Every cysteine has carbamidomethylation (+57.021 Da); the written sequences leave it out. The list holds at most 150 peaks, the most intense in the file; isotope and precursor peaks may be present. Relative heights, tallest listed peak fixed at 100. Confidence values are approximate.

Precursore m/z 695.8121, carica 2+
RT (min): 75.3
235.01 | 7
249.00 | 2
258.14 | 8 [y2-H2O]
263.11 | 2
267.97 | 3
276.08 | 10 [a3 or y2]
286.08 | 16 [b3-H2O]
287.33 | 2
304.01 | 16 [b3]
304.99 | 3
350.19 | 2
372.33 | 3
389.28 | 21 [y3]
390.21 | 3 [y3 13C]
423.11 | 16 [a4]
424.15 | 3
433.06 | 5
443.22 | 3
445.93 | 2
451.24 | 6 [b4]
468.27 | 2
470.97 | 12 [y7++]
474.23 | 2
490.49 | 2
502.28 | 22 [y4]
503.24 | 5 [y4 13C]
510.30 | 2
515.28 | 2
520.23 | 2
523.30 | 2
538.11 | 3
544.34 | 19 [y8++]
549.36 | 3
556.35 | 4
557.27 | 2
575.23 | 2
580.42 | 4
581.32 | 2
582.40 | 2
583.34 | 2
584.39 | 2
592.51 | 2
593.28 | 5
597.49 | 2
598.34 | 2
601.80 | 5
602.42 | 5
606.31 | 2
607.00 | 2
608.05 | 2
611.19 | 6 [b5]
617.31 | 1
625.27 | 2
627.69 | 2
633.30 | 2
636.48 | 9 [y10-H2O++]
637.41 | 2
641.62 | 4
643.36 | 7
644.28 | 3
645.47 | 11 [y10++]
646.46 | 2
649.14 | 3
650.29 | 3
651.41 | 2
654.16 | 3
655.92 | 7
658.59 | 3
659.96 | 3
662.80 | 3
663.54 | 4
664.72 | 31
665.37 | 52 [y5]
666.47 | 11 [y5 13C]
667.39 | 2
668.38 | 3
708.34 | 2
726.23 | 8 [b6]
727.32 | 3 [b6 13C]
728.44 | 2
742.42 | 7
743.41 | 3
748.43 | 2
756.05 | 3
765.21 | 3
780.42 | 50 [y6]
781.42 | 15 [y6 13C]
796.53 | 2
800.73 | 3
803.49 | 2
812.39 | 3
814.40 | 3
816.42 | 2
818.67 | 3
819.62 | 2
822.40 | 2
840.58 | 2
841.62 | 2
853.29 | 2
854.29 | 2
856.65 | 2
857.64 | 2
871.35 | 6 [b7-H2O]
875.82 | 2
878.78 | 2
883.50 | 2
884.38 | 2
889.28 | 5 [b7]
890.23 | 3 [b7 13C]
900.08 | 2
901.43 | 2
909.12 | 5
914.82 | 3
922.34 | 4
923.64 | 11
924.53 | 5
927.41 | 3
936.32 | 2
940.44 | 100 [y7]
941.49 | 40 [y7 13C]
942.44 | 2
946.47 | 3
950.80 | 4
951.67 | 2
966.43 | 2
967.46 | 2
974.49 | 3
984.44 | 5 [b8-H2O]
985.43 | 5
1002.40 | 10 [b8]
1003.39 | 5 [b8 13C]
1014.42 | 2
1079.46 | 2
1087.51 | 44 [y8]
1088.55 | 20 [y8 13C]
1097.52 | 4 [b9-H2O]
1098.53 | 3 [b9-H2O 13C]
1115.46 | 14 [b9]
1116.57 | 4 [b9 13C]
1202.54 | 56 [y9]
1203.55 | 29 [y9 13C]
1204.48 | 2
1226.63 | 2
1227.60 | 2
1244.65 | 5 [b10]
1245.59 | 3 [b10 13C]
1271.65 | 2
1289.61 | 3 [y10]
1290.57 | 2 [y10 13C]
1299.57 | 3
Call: TSDFCDYLIEK 99%
Formula: C61H91N13O22S | Calculated monoisotopic mass: 1389.6122 Da | Neutral mass: 1389.610 Da | Residues whose order the peaks leave open: none

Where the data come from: The study's record names Mesomycoplasma hyopneumoniae 232 and Mycoplasma feriruminatoris. Digest: trypsin. Note that the data were acquired on LTQ Orbitrap Velos with CID fragmentation. Fragment m/z values are accurate only to about 0.5.